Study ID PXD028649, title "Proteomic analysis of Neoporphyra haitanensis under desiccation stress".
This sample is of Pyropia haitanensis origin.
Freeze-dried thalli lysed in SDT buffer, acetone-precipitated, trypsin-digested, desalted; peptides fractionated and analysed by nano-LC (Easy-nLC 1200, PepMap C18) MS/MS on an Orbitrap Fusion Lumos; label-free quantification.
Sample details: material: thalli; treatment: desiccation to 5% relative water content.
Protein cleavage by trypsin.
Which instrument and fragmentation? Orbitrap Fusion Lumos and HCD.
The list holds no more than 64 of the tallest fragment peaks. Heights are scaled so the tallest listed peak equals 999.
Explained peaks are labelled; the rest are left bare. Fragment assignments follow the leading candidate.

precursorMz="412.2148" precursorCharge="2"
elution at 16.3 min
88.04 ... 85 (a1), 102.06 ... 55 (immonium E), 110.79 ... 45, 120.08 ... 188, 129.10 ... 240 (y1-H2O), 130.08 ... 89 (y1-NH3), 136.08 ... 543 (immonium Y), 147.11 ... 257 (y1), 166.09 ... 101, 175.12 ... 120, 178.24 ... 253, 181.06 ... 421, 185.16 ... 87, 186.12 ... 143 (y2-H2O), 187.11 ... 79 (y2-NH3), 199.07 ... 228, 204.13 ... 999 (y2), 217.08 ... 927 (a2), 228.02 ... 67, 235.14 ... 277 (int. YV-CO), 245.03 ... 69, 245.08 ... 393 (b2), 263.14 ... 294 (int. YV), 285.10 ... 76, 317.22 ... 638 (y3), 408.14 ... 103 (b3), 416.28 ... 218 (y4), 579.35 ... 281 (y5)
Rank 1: DEYVIGK, probability 99%
PTMs: none
Elemental formula: C37H58N8O13
Calculated mass: 822.4123 Da
Precursor error: +3.3 ppm
Matched intensity: 77%
From protein: Uncharacterized protein (I4F81_001190, A0ACC3BLG3)
Order not fixed by the main ion series: D1-E2